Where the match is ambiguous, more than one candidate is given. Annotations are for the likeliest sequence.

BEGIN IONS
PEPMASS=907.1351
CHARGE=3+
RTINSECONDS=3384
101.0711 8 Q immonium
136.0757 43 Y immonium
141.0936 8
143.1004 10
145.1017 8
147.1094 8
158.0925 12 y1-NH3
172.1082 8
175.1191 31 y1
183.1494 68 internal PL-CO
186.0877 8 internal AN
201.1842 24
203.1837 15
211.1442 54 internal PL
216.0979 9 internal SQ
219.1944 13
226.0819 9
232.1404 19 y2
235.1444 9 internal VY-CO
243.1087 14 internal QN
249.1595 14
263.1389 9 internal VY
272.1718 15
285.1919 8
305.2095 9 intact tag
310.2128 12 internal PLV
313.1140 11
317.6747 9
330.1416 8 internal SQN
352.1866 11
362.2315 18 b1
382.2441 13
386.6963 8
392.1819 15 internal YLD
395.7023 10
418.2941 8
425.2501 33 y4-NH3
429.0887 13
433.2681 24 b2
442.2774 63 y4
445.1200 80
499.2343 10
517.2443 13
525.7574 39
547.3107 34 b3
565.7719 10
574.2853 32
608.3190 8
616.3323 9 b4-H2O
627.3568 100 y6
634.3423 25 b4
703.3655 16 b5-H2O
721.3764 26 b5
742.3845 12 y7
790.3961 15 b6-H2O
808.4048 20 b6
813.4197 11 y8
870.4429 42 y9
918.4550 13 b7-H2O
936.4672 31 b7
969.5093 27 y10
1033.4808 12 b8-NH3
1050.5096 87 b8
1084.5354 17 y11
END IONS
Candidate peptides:
1. (+304.21)-GANSSSQNPLVYLDVGADGQPLGR (confidence 99%)
Calculated monoisotopic mass: 2718.3880 Da; Bonds covered: 17 of 23; Protein: Peptidyl-prolyl cis-trans isomerase F, mitochondrial (Ppif, P29117); Neutral mass: 2718.383 Da

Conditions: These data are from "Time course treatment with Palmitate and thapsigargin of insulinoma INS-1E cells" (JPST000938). The specimen is from Rattus rattus. Sample conditions: material: INS-1E insulinoma cells; strain: INS-1E. The proteins underwent trypsin digestion. Run on LTQ Orbitrap Velos, fragmented with HCD.